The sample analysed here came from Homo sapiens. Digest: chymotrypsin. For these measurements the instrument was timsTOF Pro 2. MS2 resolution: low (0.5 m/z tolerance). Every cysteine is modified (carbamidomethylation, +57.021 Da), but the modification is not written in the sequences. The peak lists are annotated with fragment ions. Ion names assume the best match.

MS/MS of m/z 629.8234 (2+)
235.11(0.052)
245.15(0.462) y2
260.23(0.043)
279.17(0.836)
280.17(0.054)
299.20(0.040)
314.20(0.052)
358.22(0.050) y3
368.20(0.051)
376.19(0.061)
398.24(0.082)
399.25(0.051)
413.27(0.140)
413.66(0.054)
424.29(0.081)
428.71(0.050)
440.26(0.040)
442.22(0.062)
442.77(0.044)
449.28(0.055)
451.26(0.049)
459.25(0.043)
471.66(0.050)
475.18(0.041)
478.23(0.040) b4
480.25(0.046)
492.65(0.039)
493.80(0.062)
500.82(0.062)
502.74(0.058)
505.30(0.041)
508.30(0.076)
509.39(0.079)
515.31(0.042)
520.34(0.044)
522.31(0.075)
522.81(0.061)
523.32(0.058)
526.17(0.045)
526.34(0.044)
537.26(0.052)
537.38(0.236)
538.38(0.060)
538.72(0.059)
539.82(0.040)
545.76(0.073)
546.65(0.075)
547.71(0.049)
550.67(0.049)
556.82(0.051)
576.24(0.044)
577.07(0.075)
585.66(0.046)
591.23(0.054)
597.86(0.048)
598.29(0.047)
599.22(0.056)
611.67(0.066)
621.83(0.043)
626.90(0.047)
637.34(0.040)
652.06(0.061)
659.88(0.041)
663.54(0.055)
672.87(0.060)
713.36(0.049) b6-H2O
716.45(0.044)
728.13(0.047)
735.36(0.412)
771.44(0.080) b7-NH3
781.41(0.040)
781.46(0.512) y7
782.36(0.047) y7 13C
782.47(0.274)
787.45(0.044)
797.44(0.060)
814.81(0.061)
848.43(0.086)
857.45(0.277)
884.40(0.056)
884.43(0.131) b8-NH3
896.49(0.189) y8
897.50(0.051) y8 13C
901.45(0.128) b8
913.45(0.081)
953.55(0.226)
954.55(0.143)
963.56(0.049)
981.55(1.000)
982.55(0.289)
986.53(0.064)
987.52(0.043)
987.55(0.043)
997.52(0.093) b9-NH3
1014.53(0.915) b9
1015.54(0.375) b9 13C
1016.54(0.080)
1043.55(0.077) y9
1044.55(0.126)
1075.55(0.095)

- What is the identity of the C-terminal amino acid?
  E, glutamate.

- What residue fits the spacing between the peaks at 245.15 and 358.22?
  Peak-to-peak difference 113.07; matches leucine or isoleucine (L/I), residue mass 113.08.

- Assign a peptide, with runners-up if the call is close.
  TNFDPRGLLPE (very strong, 99%)

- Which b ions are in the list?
  b4, b8 and b9.

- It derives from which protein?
  Carbonic anhydrase 2 (CA2, P00918), residues 176 to 186.